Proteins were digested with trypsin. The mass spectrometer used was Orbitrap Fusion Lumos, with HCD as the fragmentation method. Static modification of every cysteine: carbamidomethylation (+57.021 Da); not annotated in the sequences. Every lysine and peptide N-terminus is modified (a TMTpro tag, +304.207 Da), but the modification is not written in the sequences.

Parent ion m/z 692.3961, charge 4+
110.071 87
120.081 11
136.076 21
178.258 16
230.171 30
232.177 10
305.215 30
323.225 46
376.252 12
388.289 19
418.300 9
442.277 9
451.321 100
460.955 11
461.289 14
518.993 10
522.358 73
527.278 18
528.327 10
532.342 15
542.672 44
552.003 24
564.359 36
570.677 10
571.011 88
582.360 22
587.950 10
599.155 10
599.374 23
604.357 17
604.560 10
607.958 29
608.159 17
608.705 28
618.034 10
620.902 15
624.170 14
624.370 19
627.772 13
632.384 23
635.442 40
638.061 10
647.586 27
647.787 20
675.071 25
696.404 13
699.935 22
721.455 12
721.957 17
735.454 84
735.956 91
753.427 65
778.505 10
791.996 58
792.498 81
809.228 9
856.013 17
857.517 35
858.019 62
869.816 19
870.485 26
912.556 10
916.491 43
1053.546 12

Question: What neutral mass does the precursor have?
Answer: Applying (m/z − 1.00728) × 4 yields 2765.555 Da.

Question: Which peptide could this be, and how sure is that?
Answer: AGVYKLTGAIMHYGNMK, confident, 99%

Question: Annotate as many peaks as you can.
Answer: {"110.071": "imm H", "136.076": "imm Y", "305.215": "tag ion", "376.252": "b(1)", "451.321": "y(1)", "527.278": "y(6) 2+", "532.342": "b(3)", "564.359": "b(5) 2+", "582.360": "y(2)", "620.902": "b(6) 2+", "696.404": "y(3)", "699.935": "b(8) 2+", "735.454": "b(9) 2+", "735.956": "b(9) 2+ isotope", "753.427": "y(4)", "791.996": "b(10) 2+", "792.498": "b(10) 2+ isotope", "857.517": "b(11) 2+", "858.019": "b(11) 2+ isotope", "916.491": "y(5)", "1053.546": "y(6)"}

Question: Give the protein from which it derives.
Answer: Myosin-6 (Myh6, Q02566), residues 348 to 364.